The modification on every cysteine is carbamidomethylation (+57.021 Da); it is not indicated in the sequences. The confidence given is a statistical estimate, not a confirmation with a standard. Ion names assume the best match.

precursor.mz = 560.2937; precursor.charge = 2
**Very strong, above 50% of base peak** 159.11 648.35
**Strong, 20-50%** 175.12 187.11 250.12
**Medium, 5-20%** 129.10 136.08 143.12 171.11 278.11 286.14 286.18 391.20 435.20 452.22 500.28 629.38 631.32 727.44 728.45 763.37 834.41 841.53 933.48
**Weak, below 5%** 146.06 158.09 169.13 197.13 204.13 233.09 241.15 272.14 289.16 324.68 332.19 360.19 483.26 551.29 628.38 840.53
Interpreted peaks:
* 175.12 = y1 +R
* 289.16 = y2 +N
* 452.22 = y3 +Y
* 551.29 = y4 +V
* 648.35 = y5 +P
* 324.68 = y5++
* 763.37 = y6 +D
* 834.41 = y7 +A
* 933.48 = y8 +V
* 187.11 = b2 +SV
* 286.18 = b3 +V
* 158.09 = y1-NH3
* 272.14 = y2-NH3
* 435.20 = y3-NH3
* 631.32 = y5-NH3
* 159.11 = a2
* 143.12 = int(VA-CO)
* 169.13 = int(PV-CO)
* 171.11 = int(VA)
* 197.13 = int(PV)
* 250.12 = int(YN-CO)
* 278.11 = int(YN)
* 286.14 = int(VAD)
* 360.19 = int(PVY)
* 136.08 = immonium Y
Match: SVVADPVYNR
Match confidence: firm, 99%
Molecular formula: C49H78N14O16
Calculated monoisotopic mass: 1118.5720 Da
Precursor mass error: +0.7 ppm
Share of listed intensity explained: 82%
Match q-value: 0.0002
Taxon: Treponema denticola
Observed mass: 1118.573 Da
Stretches of unproven order: S1-V2

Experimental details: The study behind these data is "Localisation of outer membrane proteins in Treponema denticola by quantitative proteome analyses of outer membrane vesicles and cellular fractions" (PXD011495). The material is from Treponema denticola ATCC 35405. Experimental condition: strain: ATCC 35405. Proteins were proteolysed with trypsin. Instrument | Q Exactive.